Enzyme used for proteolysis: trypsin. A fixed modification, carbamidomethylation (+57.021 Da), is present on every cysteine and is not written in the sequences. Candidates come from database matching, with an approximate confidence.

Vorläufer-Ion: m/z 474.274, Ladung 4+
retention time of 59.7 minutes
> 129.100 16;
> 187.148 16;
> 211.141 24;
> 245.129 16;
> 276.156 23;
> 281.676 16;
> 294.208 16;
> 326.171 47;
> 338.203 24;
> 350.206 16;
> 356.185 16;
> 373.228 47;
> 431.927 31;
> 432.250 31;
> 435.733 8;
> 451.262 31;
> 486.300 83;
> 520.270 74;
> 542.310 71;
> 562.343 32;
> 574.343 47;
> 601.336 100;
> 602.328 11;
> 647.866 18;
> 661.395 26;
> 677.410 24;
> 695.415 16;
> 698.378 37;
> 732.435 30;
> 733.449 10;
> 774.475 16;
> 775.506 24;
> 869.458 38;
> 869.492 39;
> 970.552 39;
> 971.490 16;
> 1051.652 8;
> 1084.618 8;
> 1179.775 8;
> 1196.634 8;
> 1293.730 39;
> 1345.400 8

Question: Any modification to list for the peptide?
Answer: No.

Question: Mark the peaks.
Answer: 276.156 -> y2, 520.270 -> y4, 732.435 -> y6, 869.492 -> y7, 970.552 -> y8, 542.310 -> y9^2+, 1293.730 -> y11, 431.927 -> y11^3+, 373.228 -> b3, 486.300 -> b4, 601.336 -> b5, 698.378 -> b6, 129.100 -> y1-H2O, 356.185 -> b3-NH3, 211.141 -> internal PL, 245.129 -> internal FP, 326.171 -> internal PLD, 451.262 -> internal ITHV, 562.343 -> internal PLITH, 733.449 -> y6 iso1

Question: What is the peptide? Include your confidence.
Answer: KFPLDPLITHVLPFEK (very strong, 99%)

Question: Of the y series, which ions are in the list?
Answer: y2, y4, y6, y7, y8, y9 and y11.

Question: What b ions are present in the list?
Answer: b3, b4, b5 and b6.